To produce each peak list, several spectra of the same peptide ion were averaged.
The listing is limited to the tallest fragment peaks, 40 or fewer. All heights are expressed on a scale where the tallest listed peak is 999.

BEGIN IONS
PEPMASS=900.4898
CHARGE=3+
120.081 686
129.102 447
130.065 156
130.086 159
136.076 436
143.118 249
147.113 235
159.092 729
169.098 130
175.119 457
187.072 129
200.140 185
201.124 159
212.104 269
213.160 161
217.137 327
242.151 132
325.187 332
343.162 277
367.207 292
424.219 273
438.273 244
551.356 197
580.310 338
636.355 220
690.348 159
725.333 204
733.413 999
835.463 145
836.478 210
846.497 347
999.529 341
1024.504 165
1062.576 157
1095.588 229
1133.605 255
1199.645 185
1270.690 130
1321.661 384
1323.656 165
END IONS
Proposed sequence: LPNILLN(deam)GTTGIAVGMATDIPPHNLR (prob. 0.90)
Chemical formula: C119H199N33O36S | Monoisotopic mass: 2698.4476 Da | Bonds covered: 12 of 25 | Protein: DNA topoisomerase 4 subunit A (parC, P0AFI2) | Taxon: Escherichia coli | Residues the ladder does not order: L1-N3, L6-G8, T9-G11, I12-V14, G15-M16, T18-D19, P22-L25
Interpreted peaks:
y1: 175.12
internal-GIA: 242.15
b3: 325.19
y6^2: 367.21
b4: 438.27
b5: 551.36
y5: 636.36
y6: 733.41
b8: 836.48
y7: 846.50
y9: 1062.58
b11: 1095.59
y10: 1133.61
y12: 1321.66

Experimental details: The biological source of the sample is Escherichia coli. The fragmentation method was HCD.